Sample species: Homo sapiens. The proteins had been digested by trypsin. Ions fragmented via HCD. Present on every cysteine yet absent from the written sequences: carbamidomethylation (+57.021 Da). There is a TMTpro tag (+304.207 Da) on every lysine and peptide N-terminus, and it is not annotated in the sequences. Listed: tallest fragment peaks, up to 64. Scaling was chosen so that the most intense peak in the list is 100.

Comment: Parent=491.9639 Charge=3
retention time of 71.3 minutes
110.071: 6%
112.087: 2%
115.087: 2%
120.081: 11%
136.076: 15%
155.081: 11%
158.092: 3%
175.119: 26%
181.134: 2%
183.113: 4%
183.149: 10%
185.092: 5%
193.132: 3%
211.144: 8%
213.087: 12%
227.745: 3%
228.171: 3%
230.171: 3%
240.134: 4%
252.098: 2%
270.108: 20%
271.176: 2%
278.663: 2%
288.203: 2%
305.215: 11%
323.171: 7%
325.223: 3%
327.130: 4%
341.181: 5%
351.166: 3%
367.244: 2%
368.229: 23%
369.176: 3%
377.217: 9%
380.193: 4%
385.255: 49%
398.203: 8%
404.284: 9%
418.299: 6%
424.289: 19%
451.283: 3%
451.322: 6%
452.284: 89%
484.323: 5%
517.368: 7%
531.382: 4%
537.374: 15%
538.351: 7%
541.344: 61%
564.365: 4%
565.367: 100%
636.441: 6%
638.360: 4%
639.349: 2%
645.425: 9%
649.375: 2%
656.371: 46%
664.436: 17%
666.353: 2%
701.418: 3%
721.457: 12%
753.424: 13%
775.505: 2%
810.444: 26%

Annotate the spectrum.
175.119 [y1 +R], 288.203 [y2 +L], 385.255 [y3 +P], 193.132 [y3++], 484.323 [y4 +V], 541.344 [y5 +G], 271.176 [y5++], 656.371 [y6 +D], 753.424 [y7 +P], 377.217 [y7++], 810.444 [y8 +G], 452.284 [b1 +F], 565.367 [b2 +L], 664.436 [b3 +V], 721.457 [b4 +G], 158.092 [y1-NH3], 367.244 [y3-H2O], 368.229 [y3-NH3], 638.360 [y6-H2O], 639.349 [y6-NH3], 424.289 [a1], 537.374 [a2], 636.441 [a3], 155.081 [internal GP], 183.149 [internal PL-CO], 185.092 [internal PD-CO], 211.144 [internal PL], 213.087 [internal PD], 270.108 [internal GPD], 327.130 [internal GPDG], 369.176 [internal VGPD], 112.087 [immonium R-NH3], 120.081 [immonium F], 305.215 [cleaved tag]

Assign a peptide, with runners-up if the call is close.
FLVGPDGVPLR
Estimated confidence: 99%

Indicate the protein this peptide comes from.
Glutathione peroxidase 1 (GPX1, P07203), residues 167 to 177.